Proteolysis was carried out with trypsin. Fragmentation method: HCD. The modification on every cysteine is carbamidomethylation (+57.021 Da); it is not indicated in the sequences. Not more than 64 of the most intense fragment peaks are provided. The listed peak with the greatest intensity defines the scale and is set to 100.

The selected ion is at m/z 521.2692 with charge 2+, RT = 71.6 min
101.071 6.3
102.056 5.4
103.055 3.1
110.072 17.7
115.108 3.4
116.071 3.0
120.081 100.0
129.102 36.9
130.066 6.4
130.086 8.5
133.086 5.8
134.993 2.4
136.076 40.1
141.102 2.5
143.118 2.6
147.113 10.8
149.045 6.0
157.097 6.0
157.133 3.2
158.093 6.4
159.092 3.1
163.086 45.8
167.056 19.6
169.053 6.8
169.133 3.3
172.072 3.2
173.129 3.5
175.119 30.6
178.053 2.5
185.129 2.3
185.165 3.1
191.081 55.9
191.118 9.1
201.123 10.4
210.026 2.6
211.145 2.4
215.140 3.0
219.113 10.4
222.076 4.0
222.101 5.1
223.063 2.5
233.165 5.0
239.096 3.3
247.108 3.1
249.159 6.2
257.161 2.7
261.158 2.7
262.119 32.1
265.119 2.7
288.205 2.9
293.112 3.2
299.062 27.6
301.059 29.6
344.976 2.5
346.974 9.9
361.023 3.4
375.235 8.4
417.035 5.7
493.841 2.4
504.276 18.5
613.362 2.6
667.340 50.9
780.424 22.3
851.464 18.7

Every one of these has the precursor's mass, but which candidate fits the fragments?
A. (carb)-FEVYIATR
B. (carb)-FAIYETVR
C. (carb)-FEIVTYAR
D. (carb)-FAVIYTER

(B)

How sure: fairly high
Annotated peaks: 102.056 = immonium E; 120.081 = immonium F; 136.076 = immonium Y; 157.133 = internal AI-CO; 158.093 = y1-NH3; 163.086 = a1; 173.129 = internal TV-CO; 175.119 = y1; 185.129 = internal AI; 191.081 = b1; 201.123 = internal TV; 257.161 = y2-NH3; 262.119 = b2; 265.119 = internal YE-CO; 293.112 = internal YE; 375.235 = y3; 504.276 = y4; 667.340 = y5; 780.424 = y6; 851.464 = y7